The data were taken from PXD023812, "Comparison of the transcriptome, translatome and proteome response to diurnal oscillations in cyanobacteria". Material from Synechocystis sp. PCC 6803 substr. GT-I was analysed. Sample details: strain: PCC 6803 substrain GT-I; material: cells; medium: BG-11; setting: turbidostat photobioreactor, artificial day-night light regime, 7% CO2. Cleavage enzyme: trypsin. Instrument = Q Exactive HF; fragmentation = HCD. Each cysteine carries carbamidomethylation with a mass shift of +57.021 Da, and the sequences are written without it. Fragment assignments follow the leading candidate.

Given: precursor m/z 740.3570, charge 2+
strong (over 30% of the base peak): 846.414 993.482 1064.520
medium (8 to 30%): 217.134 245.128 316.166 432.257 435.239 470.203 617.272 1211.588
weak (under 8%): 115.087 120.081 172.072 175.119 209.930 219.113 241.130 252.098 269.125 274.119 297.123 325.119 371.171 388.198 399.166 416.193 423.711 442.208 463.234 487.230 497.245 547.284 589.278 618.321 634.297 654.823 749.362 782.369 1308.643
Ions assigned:
175.119	y1
432.257	y4
547.284	y5
618.321	y6
749.362	y7
846.414	y8
423.711	y8^2
993.482	y9
497.245	y9^2
1064.520	y10
1211.588	y11
1308.643	y12
654.823	y12^2
172.072	b2
269.125	b3
416.193	b4
487.230	b5
634.297	b6
252.098	b3-NH3
399.166	b4-NH3
470.203	b5-NH3
617.272	b6-NH3
241.130	a3
388.198	a4
217.134	int. PF-CO
219.113	int. FA
245.128	int. PF
316.166	int. PFA
463.234	int. PFAF
120.081	imm F
Proposed sequence: GNPFAFPMADGTVR
Certainty: 98%
Mods: none
Formula: C66H98N18O19S
Monoisotopic mass: 1478.6976 Da
Mass error: +1.2 ppm
Backbone bonds with an ion: 10 of 13
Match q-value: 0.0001
Species: Synechocystis sp.
Observed mass: 1478.699 Da